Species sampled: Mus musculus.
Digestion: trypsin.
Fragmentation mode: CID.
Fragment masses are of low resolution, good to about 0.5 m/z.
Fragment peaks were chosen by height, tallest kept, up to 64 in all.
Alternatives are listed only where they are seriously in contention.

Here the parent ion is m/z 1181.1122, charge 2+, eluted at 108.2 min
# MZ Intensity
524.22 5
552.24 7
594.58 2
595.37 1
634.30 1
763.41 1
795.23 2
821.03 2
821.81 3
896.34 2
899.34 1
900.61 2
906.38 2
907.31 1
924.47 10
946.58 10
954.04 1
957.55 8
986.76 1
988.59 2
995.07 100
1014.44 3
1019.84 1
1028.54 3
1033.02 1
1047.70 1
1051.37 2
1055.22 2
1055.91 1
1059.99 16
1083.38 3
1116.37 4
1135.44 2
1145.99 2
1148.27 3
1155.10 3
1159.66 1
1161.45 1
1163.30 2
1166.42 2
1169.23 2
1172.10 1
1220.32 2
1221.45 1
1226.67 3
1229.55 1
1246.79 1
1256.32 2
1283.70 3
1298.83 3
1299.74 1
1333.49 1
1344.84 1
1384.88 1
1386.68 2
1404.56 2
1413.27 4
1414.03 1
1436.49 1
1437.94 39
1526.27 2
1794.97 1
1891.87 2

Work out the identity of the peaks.
ion	m/z
y3 +EEK[TMT6plex]	634.30
y6 +PLL	957.55
y7 +A	1028.54
y9 +PT	1226.67
y10 +G	1283.70
y12 +PG	1437.94
y16++	946.58
y17++ +P	995.07
y18++ +E	1059.99
b8	924.47
b11 +PGG	1135.44
b14 +PTA	1404.56

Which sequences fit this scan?
1. [Acetyl]-SNEPPPPYPGGPTAPLLEEK[TMT6plex] - high, 99%

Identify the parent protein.
Cell death-inducing p53-target protein 1 (Cdip1, Q9DB75), residues 2 to 21.

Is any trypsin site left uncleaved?
No.

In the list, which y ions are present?
y3, y6, y7, y9, y10, y12, y16, y17 and y18.